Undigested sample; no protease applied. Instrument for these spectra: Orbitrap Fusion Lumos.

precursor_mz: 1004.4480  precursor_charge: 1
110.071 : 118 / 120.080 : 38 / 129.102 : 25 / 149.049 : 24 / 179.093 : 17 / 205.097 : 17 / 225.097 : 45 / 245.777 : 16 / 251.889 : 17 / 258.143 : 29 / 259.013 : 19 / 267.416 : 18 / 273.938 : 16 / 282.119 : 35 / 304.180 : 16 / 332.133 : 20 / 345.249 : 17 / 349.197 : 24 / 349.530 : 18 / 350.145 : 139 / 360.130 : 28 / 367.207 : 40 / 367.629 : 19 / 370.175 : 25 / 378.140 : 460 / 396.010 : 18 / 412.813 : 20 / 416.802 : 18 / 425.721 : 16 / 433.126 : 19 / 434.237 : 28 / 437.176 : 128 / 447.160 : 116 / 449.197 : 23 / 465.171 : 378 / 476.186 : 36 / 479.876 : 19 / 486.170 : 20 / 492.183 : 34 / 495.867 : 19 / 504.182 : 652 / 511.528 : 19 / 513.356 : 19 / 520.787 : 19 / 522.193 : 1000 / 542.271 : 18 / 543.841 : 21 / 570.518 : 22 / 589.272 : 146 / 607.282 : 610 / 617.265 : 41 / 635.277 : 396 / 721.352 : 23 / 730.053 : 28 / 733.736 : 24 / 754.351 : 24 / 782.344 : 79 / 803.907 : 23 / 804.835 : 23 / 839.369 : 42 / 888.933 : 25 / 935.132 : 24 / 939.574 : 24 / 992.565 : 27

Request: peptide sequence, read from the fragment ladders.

A neutral mass of 1003.441 Da follows from the precursor at m/z 1004.4480 with charge 1+.

In the b series, reading runs from the N-terminus and begins at a proton (1.007):
b? 378.140: +377.133 = residues left unassigned
b? 465.171: +87.031 = S
b? 522.193: +57.022 = G
b? 635.277: +113.084 = L/I
b? 782.344: +147.067 = F
b? 839.369: +57.025 = G
Last b ion to MH+ minus water: 147.07 = F

So far the sequence reads (377.133 Da)SGLFGF, with masses in place of the unread parts. Each L may be isoleucine.

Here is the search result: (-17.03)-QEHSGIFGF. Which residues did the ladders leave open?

(-17.03)-QEH weighs 377.134, for the gap of 377.133.
Whole peptide: calculated 1003.440 Da, measured 1003.441.

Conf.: 99%
Fragment assignments: {"y3": 370.175, "b3": 378.140, "b4": 465.171, "b5": 522.193, "b6": 635.277, "b7": 782.344, "b8": 839.369, "y2-H2O": 205.097, "b4-H2O": 447.160, "b5-H2O": 504.182, "b6-H2O": 617.265, "a3": 350.145, "a4": 437.176, "a6": 607.282, "a7": 754.351, "int(HS)": 225.097, "int(SGI)": 258.143, "int(HSG)": 282.119, "imm(H)": 110.071, "imm(F)": 120.080}